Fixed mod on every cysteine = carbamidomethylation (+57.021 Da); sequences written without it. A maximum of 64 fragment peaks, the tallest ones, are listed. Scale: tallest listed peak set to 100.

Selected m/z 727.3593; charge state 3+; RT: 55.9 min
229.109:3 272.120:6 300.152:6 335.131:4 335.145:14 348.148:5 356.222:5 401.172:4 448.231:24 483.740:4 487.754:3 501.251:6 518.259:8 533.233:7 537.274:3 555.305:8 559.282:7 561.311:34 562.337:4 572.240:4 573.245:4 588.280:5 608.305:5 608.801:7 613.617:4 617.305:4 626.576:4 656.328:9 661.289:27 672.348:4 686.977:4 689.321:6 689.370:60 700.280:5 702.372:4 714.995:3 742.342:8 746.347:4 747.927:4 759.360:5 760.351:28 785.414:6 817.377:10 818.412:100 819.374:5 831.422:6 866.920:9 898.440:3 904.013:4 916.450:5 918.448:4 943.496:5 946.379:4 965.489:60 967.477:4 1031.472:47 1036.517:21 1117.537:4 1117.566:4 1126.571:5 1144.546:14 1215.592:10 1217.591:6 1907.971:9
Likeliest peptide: ASGGPYGAVGVDLAFEQLLCR
Reliability: 99%
Modifications: only the fixed ones
Theoretical neutral mass: 2179.0732 Da
Explained intensity: 72%
Cleavages seen: 14 of 20
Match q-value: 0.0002
Protein match: Heat shock 70 kDa protein 12B (Hspa12b, Q9CZJ2)
Organism: Mus musculus
Measured neutral mass: 2179.056 Da
Peak annotations:
mz,ion
272.120,internal-GVD
300.152,internal-DLA
335.145,y2
448.231,y3
518.259,internal-FEQL
533.233,b6
561.311,y4
572.240,b7-H2O
661.289,b8
672.348,y5-NH3
689.370,y5
742.342,b9-H2O
760.351,b9
817.377,b10
818.412,y6
898.440,b11-H2O
916.450,b11
965.489,y7
1031.472,b12
1036.517,y8
1144.546,b13
1215.592,b14
1907.971,y17

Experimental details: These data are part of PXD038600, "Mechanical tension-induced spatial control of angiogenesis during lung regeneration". The analysed material came from Mus musculus. The study asks how altered mechanical forces after unilateral pneumonectomy spatially control blood vessel formation during mouse lung regrowth. Extracellular matrix was isolated from proximal and peripheral lung regions of sham-operated and pneumonectomy-treated mice (three each) and profiled by proteomics. Enzymatic digestion was performed using trypsin. These spectra were measured on Q Exactive HF.